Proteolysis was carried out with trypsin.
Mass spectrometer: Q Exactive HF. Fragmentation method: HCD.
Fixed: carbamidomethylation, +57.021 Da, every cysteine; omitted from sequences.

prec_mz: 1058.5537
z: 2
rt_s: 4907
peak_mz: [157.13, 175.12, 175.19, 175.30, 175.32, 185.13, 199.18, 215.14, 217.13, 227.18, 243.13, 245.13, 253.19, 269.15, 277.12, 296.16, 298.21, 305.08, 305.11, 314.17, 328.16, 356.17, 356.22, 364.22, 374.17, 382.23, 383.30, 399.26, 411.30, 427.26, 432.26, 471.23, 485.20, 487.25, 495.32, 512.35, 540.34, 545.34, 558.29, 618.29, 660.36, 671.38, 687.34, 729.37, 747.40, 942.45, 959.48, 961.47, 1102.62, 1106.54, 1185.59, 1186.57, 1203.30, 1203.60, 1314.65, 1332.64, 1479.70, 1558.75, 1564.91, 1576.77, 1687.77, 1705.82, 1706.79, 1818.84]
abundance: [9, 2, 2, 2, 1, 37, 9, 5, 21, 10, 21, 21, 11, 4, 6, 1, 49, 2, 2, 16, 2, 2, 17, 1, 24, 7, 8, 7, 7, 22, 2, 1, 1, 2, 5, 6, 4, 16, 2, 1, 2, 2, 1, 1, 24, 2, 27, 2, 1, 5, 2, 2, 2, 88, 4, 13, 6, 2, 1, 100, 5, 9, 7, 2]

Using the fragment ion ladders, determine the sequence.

For the precursor at m/z 1058.5537 in charge state 2+, the neutral mass is 2115.093 Da.

y-ion ladder, read starting at the C-terminus, from H2O plus a proton (19.018):
y1 175.12: +156.10 = R
y? 432.26: +257.14 = possibly E + K, or R + T
y? 545.34: +113.08 = L/I
y? 660.36: +115.02 = D
y? 747.40: +87.04 = S
y? 959.48: +212.08 = possibly D + P
y? 1106.54: +147.06 = F
y? 1203.60: +97.06 = P
y? 1332.64: +129.04 = E
y? 1479.70: +147.06 = F
y? 1576.77: +97.07 = P
y? 1705.82: +129.05 = E
From: last y ion; to: whole peptide (MH+); difference: 410.28 = an unread stretch

For the b series, read from the N-terminus and start from a proton (1.007):
b2 185.13: +184.12 = possibly A + L/I
b3 298.21: +113.08 = L/I
b4 411.30: +113.09 = L/I
b5 540.34: +129.04 = E

Result: <184.12>LLEPFEPF<212.08>SDL<257.14>R, incomplete where a mass is shown. Read L as L or I.

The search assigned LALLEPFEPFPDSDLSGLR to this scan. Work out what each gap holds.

LA accounts for the 184.12 gap (calc. 184.121).
PD accounts for the 212.08 gap (calc. 212.080).
SGL accounts for the 257.14 gap (calc. 257.138).
The peptide's calculated mass is 2115.089 Da.

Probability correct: 99%
Peak assignments: a2 at 157.13 | y1 at 175.12 | b2 at 185.13 | int LL-CO at 199.18 | int LE-CO at 215.14 | int PF-CO at 217.13 | int LL at 227.18 | int LE at 243.13 | int PF at 245.13 | int FE at 277.12 | b3 at 298.21 | int LLE at 356.22 | int EPF at 374.17 | a4 at 383.30 | b4 at 411.30 | int ALLE at 427.26 | y4 at 432.26 | int LEPF at 487.25 | a5 at 512.35 | b5 at 540.34 | y5 at 545.34 | int PFEPF at 618.29 | y6 at 660.36 | y7 at 747.40 | y9-NH3 at 942.45 | y9 at 959.48 | y10 at 1106.54 | y11-H2O at 1185.59 | y11-NH3 at 1186.57 | y11 at 1203.60 | y12-H2O at 1314.65 | y12 at 1332.64 | y13 at 1479.70 | y14-H2O at 1558.75 | y14 at 1576.77 | y15-H2O at 1687.77 | y15 at 1705.82